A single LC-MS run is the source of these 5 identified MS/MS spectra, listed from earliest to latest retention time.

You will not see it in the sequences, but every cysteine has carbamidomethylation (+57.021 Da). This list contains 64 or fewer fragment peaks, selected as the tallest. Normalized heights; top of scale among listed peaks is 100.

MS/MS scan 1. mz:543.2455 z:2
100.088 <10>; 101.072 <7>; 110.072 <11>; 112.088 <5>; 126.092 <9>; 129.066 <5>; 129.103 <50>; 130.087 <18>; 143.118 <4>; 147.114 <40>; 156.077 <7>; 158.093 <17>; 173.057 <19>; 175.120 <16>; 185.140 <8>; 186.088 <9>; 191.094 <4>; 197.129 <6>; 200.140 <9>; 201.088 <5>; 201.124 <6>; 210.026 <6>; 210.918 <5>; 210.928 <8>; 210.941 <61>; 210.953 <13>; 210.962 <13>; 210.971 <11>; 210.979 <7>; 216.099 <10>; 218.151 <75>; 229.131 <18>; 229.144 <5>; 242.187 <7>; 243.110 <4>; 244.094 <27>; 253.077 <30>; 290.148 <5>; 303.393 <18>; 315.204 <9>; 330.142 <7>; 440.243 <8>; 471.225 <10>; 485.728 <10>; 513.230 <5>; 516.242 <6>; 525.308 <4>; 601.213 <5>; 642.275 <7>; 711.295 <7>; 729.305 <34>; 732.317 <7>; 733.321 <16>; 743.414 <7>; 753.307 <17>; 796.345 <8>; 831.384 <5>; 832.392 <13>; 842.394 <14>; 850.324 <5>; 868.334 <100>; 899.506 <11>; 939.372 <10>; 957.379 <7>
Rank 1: DGAISEASDAK + a sodium ion in place of a proton (+21.982 Da) (site open)
How sure: probable, 90%
Fragment ions:
100.088 <10> ?; 101.072 <7> int(GA-CO); 110.072 <11> ?; 112.088 <5> ?; 126.092 <9> ?; 129.066 <5> int(GA); 129.103 <50> y1-H2O; 130.087 <18> y1-NH3; 143.118 <4> ?; 147.114 <40> y1; 156.077 <7> ?; 158.093 <17> ?; 173.057 <19> b2; 175.120 <16> ?; 185.140 <8> ?; 186.088 <9> ?; 191.094 <4> ?; 197.129 <6> ?; 200.140 <9> y2-H2O; 201.088 <5> int(EA); 201.124 <6> y2-NH3; 210.026 <6> ?; 210.918 <5> ?; 210.928 <8> ?; 210.941 <61> ?; 210.953 <13> ?; 210.962 <13> ?; 210.971 <11> ?; 210.979 <7> ?; 216.099 <10> a3; 218.151 <75> y2; 229.131 <18> ?; 229.144 <5> ?; 242.187 <7> ?; 243.110 <4> ?; 244.094 <27> b3; 253.077 <30> ?; 290.148 <5> ?; 303.393 <18> ?; 315.204 <9> ?; 330.142 <7> ?; 440.243 <8> ?; 471.225 <10> ?; 485.728 <10> y10++; 513.230 <5> y5; 516.242 <6> ?; 525.308 <4> ?; 601.213 <5> ?; 642.275 <7> y6; 711.295 <7> y7-H2O; 729.305 <34> y7; 732.317 <7> ?; 733.321 <16> ?; 743.414 <7> ?; 753.307 <17> ?; 796.345 <8> ?; 831.384 <5> ?; 832.392 <13> ?; 842.394 <14> y8; 850.324 <5> b9-H2O; 868.334 <100> b9; 899.506 <11> ?; 939.372 <10> b10; 957.379 <7> ?

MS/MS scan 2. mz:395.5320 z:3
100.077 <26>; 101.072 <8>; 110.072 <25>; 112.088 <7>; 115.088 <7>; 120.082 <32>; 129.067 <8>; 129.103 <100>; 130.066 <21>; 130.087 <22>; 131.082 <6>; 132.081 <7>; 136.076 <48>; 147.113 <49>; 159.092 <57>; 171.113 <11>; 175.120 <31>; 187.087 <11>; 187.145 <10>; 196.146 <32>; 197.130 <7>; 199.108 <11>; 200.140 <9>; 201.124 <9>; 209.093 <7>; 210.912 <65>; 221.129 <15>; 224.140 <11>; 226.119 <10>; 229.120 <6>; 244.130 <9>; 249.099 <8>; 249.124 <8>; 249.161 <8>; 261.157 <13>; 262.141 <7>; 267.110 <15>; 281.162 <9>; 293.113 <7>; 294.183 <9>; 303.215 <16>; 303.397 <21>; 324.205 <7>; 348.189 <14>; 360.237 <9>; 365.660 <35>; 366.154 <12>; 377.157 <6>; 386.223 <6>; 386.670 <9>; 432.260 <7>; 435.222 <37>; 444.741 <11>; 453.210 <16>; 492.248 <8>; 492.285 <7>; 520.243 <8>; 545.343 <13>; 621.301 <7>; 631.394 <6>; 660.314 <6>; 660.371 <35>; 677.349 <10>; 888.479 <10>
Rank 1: AKYEAWSSNK selected as M+1
How sure: confident, 99%
Modified residues: none
Order taken from the database: A1-K2, Y3-E4
Fragment ions:
100.077 <26> ?; 101.072 <8> ?; 110.072 <25> ?; 112.088 <7> ?; 115.088 <7> ?; 120.082 <32> ?; 129.067 <8> ?; 129.103 <100> y1-H2O; 130.066 <21> ?; 130.087 <22> y1-NH3; 131.082 <6> y2++; 132.081 <7> ?; 136.076 <48> immonium Y; 147.113 <49> y1; 159.092 <57> immonium W; 171.113 <11> ?; 175.120 <31> ?; 187.087 <11> ?; 187.145 <10> ?; 196.146 <32> ?; 197.130 <7> ?; 199.108 <11> ?; 200.140 <9> b2; 201.124 <9> ?; 209.093 <7> ?; 210.912 <65> ?; 221.129 <15> ?; 224.140 <11> ?; 226.119 <10> ?; 229.120 <6> ?; 244.130 <9> y2-NH3; 249.099 <8> ?; 249.124 <8> ?; 249.161 <8> ?; 261.157 <13> y2; 262.141 <7> ?; 267.110 <15> ?; 281.162 <9> ?; 293.113 <7> ?; 294.183 <9> ?; 303.215 <16> ?; 303.397 <21> ?; 324.205 <7> ?; 348.189 <14> y3; 360.237 <9> ?; 365.660 <35> ?; 366.154 <12> ?; 377.157 <6> ?; 386.223 <6> ?; 386.670 <9> ?; 432.260 <7> ?; 435.222 <37> y4; 444.741 <11> ?; 453.210 <16> b8-H2O++; 492.248 <8> b4; 492.285 <7> ?; 520.243 <8> ?; 545.343 <13> ?; 621.301 <7> y5; 631.394 <6> ?; 660.314 <6> ?; 660.371 <35> ?; 677.349 <10> ?; 888.479 <10> ?

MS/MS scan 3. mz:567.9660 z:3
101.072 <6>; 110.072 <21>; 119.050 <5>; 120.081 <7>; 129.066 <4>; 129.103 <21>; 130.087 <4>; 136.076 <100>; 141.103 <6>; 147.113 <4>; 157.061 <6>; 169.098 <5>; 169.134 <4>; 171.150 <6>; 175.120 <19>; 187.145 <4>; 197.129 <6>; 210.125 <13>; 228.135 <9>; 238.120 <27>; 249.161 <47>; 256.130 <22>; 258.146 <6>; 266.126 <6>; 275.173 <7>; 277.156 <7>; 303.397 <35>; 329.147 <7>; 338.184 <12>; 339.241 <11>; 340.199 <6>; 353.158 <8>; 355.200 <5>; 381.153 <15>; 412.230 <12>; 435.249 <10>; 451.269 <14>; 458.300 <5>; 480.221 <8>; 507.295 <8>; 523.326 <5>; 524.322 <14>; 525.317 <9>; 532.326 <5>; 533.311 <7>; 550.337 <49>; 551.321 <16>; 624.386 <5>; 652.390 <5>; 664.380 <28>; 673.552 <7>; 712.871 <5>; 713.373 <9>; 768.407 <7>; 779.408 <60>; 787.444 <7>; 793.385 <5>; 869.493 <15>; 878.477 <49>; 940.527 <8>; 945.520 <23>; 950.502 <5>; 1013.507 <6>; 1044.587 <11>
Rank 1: YLDAGHVSAYVLHQK selected as M+1
How sure: confident, 99%
Modified residues: none
Order taken from the database: Y1-L2, D3-H6, S8-A9
Fragment ions:
101.072 <6> immonium Q; 110.072 <21> immonium H; 119.050 <5> ?; 120.081 <7> ?; 129.066 <4> ?; 129.103 <21> y1-H2O; 130.087 <4> y1-NH3; 136.076 <100> immonium Y; 141.103 <6> ?; 147.113 <4> y1; 157.061 <6> ?; 169.098 <5> ?; 169.134 <4> ?; 171.150 <6> ?; 175.120 <19> ?; 187.145 <4> ?; 197.129 <6> ?; 210.125 <13> ?; 228.135 <9> ?; 238.120 <27> ?; 249.161 <47> a2; 256.130 <22> ?; 258.146 <6> y2-NH3; 266.126 <6> int(AGH); 275.173 <7> y2; 277.156 <7> b2; 303.397 <35> ?; 329.147 <7> ?; 338.184 <12> ?; 339.241 <11> ?; 340.199 <6> ?; 353.158 <8> ?; 355.200 <5> ?; 381.153 <15> int(DAGH); 412.230 <12> y3; 435.249 <10> ?; 451.269 <14> ?; 458.300 <5> ?; 480.221 <8> ?; 507.295 <8> ?; 523.326 <5> ?; 524.322 <14> ?; 525.317 <9> y4; 532.326 <5> ?; 533.311 <7> ?; 550.337 <49> ?; 551.321 <16> ?; 624.386 <5> y5; 652.390 <5> ?; 664.380 <28> ?; 673.552 <7> ?; 712.871 <5> y13++; 713.373 <9> y13++ iso1; 768.407 <7> ?; 779.408 <60> ?; 787.444 <7> y6; 793.385 <5> ?; 869.493 <15> ?; 878.477 <49> ?; 940.527 <8> ?; 945.520 <23> y8; 950.502 <5> ?; 1013.507 <6> ?; 1044.587 <11> y9

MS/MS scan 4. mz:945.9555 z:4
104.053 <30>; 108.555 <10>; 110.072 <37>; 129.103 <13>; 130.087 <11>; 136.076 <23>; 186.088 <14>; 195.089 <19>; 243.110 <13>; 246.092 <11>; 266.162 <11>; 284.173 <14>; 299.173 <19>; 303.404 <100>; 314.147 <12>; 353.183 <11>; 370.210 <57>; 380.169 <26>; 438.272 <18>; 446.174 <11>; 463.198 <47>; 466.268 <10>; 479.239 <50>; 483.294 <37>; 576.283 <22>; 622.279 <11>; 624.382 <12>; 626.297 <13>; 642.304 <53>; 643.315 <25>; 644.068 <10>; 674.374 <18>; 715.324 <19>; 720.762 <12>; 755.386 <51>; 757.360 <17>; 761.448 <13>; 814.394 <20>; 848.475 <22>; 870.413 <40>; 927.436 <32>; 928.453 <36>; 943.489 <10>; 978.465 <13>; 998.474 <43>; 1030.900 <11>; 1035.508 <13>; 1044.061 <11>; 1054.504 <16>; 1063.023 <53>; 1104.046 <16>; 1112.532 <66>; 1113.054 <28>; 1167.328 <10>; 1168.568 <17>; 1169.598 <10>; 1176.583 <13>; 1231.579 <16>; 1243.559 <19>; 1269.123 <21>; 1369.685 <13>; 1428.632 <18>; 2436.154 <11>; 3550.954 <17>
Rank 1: HGGQVYLDGANMNAQVGLCRPGDYGSDVSHLNLHK selected as M+1
How sure: confident, 99%
Modified residues: only the fixed ones
Order taken from the database: H1-G2, G3-Q4, N11-M12, N13-A14, Q15-V16, G17-D23, Y24-V28, L31-L33, H34-K35
Fragment ions:
104.053 <30> immonium M; 108.555 <10> ?; 110.072 <37> immonium H; 129.103 <13> y1-H2O; 130.087 <11> y1-NH3; 136.076 <23> immonium Y; 186.088 <14> int(GQ); 195.089 <19> b2; 243.110 <13> int(GGQ); 246.092 <11> int(NM); 266.162 <11> y2-H2O; 284.173 <14> y2; 299.173 <19> int(AQV); 303.404 <100> ?; 314.147 <12> int(NAQ); 353.183 <11> ?; 370.210 <57> ?; 380.169 <26> b4; 438.272 <18> ?; 446.174 <11> ?; 463.198 <47> ?; 466.268 <10> ?; 479.239 <50> b5; 483.294 <37> ?; 576.283 <22> ?; 622.279 <11> b12++; 624.382 <12> y5; 626.297 <13> ?; 642.304 <53> b6; 643.315 <25> ?; 644.068 <10> ?; 674.374 <18> ?; 715.324 <19> ?; 720.762 <12> ?; 755.386 <51> b7; 757.360 <17> ?; 761.448 <13> y6; 814.394 <20> ?; 848.475 <22> y7; 870.413 <40> b8; 927.436 <32> b9; 928.453 <36> ?; 943.489 <10> ?; 978.465 <13> ?; 998.474 <43> b10; 1030.900 <11> ?; 1035.508 <13> ?; 1044.061 <11> ?; 1054.504 <16> y19-NH3++; 1063.023 <53> y19++; 1104.046 <16> y20-NH3++; 1112.532 <66> ?; 1113.054 <28> ?; 1167.328 <10> ?; 1168.568 <17> ?; 1169.598 <10> ?; 1176.583 <13> y21++; 1231.579 <16> ?; 1243.559 <19> b12; 1269.123 <21> y23++; 1369.685 <13> y12; 1428.632 <18> b14; 2436.154 <11> ?; 3550.954 <17> ?

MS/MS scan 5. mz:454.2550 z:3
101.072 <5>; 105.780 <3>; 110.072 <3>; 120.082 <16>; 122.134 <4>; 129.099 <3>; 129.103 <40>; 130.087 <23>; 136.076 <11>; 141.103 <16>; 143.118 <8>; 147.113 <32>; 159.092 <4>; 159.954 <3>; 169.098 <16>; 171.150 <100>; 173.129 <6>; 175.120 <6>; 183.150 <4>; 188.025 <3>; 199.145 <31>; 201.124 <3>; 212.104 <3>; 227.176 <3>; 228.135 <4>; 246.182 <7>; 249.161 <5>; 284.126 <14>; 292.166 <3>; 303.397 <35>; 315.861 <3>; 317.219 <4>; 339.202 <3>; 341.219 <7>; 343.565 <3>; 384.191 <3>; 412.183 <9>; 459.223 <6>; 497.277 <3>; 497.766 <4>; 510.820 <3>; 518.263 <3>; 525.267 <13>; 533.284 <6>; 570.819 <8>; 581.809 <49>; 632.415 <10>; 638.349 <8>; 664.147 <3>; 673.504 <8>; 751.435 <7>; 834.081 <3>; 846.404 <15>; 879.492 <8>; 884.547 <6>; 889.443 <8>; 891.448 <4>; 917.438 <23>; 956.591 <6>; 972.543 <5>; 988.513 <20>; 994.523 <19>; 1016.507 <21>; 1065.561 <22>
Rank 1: VVPADQLLGEAVK with a sodium ion in place of a proton (+21.982 Da) (unlocalised)
How sure: probable, 90%
Fragment ions:
101.072 <5> immonium Q; 105.780 <3> ?; 110.072 <3> ?; 120.082 <16> ?; 122.134 <4> ?; 129.099 <3> ?; 129.103 <40> y1-H2O; 130.087 <23> y1-NH3; 136.076 <11> ?; 141.103 <16> int(PA-CO); 143.118 <8> ?; 147.113 <32> y1; 159.092 <4> ?; 159.954 <3> ?; 169.098 <16> int(PA); 171.150 <100> a2; 173.129 <6> ?; 175.120 <6> ?; 183.150 <4> ?; 188.025 <3> ?; 199.145 <31> b2; 201.124 <3> ?; 212.104 <3> ?; 227.176 <3> int(LL); 228.135 <4> ?; 246.182 <7> y2; 249.161 <5> ?; 284.126 <14> int(PAD); 292.166 <3> ?; 303.397 <35> ?; 315.861 <3> ?; 317.219 <4> y3; 339.202 <3> ?; 341.219 <7> ?; 343.565 <3> ?; 384.191 <3> ?; 412.183 <9> int(PADQ); 459.223 <6> ?; 497.277 <3> ?; 497.766 <4> y9++; 510.820 <3> ?; 518.263 <3> ?; 525.267 <13> y5; 533.284 <6> y10++; 570.819 <8> ?; 581.809 <49> y11++; 632.415 <10> ?; 638.349 <8> y6; 664.147 <3> ?; 673.504 <8> ?; 751.435 <7> y7; 834.081 <3> ?; 846.404 <15> ?; 879.492 <8> y8; 884.547 <6> ?; 889.443 <8> ?; 891.448 <4> ?; 917.438 <23> ?; 956.591 <6> ?; 972.543 <5> ?; 988.513 <20> ?; 994.523 <19> y9; 1016.507 <21> ?; 1065.561 <22> y10

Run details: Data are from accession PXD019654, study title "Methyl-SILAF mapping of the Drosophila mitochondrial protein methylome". The biological source of the sample is Drosophila melanogaster. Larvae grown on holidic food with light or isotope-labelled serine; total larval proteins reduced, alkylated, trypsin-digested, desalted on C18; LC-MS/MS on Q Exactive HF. Digestion protease: trypsin. Ions fragmented via HCD.